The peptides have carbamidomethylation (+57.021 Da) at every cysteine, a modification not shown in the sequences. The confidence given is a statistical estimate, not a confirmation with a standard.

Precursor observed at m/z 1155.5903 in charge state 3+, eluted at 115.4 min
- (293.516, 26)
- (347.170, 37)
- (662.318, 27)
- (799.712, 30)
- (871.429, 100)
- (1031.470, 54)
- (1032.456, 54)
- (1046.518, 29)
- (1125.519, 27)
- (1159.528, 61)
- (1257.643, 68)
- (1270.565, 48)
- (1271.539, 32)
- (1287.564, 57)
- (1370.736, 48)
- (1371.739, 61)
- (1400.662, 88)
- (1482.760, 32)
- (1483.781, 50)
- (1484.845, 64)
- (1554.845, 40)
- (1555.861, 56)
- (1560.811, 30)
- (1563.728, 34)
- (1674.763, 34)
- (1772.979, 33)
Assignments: 871.43 [y(7)+] | 1031.47 [y(8)+ +C] | 1159.53 [y(9)+ +Q] | 1287.56 [y(10)+ +Q] | 1400.66 [y(11)+ +L] | 1563.73 [y(12)+ +Y] | 1046.52 [b(9)+] | 1371.74 [b(12)+ +LVL] | 1484.85 [b(13)+ +I] | 1555.86 [b(14)+ +A] | 1270.57 [y(10)-NH3+] | 1674.76 [y(13)-NH3+] | 347.17 [int FAQ]
Best hit: DLGEENFK(me3)ALVLIAFAQYLQQCPFEDHVK, 0.35
Measured neutral mass: 3463.749 Da

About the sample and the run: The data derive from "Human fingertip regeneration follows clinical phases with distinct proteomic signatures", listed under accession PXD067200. Sample origin: Homo sapiens. Proteolysis was carried out with trypsin. Measured on Q Exactive HF.